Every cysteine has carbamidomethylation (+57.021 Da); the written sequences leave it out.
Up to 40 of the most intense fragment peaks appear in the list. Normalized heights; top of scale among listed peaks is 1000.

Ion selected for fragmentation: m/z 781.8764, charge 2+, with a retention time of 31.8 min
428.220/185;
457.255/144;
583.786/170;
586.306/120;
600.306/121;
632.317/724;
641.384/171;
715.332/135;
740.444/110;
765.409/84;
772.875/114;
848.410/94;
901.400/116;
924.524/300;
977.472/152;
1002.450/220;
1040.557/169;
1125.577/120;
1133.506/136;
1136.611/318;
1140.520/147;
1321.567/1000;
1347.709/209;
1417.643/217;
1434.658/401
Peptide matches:
* KLSTMTADEYFEK, probability 0.99
Mods: none
Elemental formula: C69H107N15O24S
Theoretical neutral mass: 1561.7334 Da
Precursor error: +3.1 ppm
Protein: ATP synthase subunit d, mitochondrial (At3g52300, Q9FT52)
Order not fixed by the main ion series: S3-T4, A7-D8, F11-K13
Explained peaks: y5 (715.332) | prec-H2O²⁺ (772.875) | b8 (848.410) | y7 (901.400) | b9 (977.472) | y8 (1002.450) | y9 (1133.506) | b10 (1140.520) | y11 (1321.567) | y12-NH3 (1417.643) | y12 (1434.658)

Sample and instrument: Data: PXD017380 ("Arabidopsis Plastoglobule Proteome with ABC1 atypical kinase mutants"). The sample was prepared from Arabidopsis thaliana. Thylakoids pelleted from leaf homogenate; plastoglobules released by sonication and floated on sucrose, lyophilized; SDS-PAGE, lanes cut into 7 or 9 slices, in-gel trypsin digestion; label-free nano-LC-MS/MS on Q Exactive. Recorded for this sample: strain: Col-0; time: 2.5 weeks growth; medium: soil, 16 hour photoperiod. The sample was digested using trypsin. Instrument used: Q Exactive.